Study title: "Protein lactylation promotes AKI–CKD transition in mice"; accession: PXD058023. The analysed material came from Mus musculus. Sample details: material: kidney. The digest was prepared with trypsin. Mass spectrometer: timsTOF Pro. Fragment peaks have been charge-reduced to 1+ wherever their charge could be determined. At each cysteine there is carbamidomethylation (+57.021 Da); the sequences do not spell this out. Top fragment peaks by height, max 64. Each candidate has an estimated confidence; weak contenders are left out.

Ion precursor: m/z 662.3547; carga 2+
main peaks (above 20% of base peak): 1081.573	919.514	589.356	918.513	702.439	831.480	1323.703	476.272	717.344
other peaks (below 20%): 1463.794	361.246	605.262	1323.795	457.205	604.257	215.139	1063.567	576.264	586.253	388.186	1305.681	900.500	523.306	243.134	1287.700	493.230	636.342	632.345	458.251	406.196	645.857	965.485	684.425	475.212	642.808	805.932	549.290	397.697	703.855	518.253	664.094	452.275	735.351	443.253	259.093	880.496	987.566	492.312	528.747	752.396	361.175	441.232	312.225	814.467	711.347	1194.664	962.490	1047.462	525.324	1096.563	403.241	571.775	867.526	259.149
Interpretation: ELYSEILDK(hib)K
Confidence: highly likely
Could also be: nothing close
Modifications: hydroxyisobutyrylation on K9 | Elemental formula: C60H98N12O21 | Mass error: -1.6 ppm | Share of listed intensity explained: 76% | Source protein: Large ribosomal subunit protein bL28m (Mrpl28, Q9D1B9)
Peaks accounted for: 215.139 a2, 243.134 b2, 361.246 y2, 388.186 b3-H2O, 406.196 b3, 443.253 internal-LDK(hib), 475.212 b4-H2O, 476.272 y3, 493.230 b4, 589.356 y4, 604.257 b5-H2O, 684.425 y5-H2O, 702.439 y5, 717.344 b6-H2O, 735.351 b6, 831.480 y6, 900.500 y7-H2O, 918.513 y7, 919.514 y7 isotope, 1063.567 y8-H2O, 1081.573 y8, 1194.664 y9, 1323.703 prec